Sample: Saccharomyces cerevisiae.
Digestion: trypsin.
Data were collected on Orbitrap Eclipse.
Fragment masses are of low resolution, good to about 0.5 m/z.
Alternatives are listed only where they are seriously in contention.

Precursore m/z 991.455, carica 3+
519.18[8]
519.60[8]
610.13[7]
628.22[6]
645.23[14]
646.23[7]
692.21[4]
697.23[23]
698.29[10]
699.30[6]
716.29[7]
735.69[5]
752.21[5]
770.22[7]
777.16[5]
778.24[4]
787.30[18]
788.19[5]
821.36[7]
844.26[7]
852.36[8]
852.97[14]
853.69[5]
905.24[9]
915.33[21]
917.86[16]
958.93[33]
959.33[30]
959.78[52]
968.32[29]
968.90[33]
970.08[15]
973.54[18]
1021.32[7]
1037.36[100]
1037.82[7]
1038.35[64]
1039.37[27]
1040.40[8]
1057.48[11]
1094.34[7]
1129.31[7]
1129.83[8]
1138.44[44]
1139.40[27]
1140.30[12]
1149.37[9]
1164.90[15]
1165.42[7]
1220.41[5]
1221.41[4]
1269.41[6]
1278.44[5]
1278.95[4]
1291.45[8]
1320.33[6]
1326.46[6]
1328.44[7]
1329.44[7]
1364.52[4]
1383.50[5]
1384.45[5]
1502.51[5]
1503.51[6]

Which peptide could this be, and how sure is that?
NMATGGIAAGAAATSSGLSGGMTPGWSSFDGGK
Confidence: high

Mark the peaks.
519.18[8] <y10^2>
519.60[8] <unknown>
610.13[7] <y6>
628.22[6] <b7-NH3>
645.23[14] <b7>
646.23[7] <b7 isotope>
692.21[4] <y14^2>
697.23[23] <y7>
698.29[10] <unknown>
699.30[6] <unknown>
716.29[7] <b8>
735.69[5] <unknown>
752.21[5] <unknown>
770.22[7] <b9-NH3>
777.16[5] <unknown>
778.24[4] <unknown>
787.30[18] <b9>
788.19[5] <b9 isotope>
821.36[7] <unknown>
844.26[7] <b10>
852.36[8] <b21^2>
852.97[14] <unknown>
853.69[5] <unknown>
905.24[9] <unknown>
915.33[21] <b11>
917.86[16] <b22^2>
958.93[33] <unknown>
959.33[30] <b23-H2O^2>
959.78[52] <unknown>
968.32[29] <unknown>
968.90[33] <b23^2>
970.08[15] <unknown>
973.54[18] <unknown>
1021.32[7] <unknown>
1037.36[100] <y10>
1037.82[7] <unknown>
1038.35[64] <unknown>
1039.37[27] <unknown>
1040.40[8] <unknown>
1057.48[11] <b13>
1094.34[7] <unknown>
1129.31[7] <unknown>
1129.83[8] <unknown>
1138.44[44] <y11>
1139.40[27] <y11 isotope>
1140.30[12] <unknown>
1149.37[9] <unknown>
1164.90[15] <y26^2>
1165.42[7] <unknown>
1220.41[5] <unknown>
1221.41[4] <unknown>
1269.41[6] <y12>
1278.44[5] <unknown>
1278.95[4] <unknown>
1291.45[8] <unknown>
1320.33[6] <unknown>
1326.46[6] <y13>
1328.44[7] <unknown>
1329.44[7] <unknown>
1364.52[4] <unknown>
1383.50[5] <y14>
1384.45[5] <y14 isotope>
1502.51[5] <b18>
1503.51[6] <unknown>

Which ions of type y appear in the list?
y6, y7, y10, y11, y12, y13, y14 and y26.

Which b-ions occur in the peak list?
b7, b8, b9, b10, b11, b13, b18, b21, b22 and b23.

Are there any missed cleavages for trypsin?
Missed sites: 0.

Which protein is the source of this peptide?
Transcription elongation factor SPT5 (SPT5, P27692), residues 883 to 915.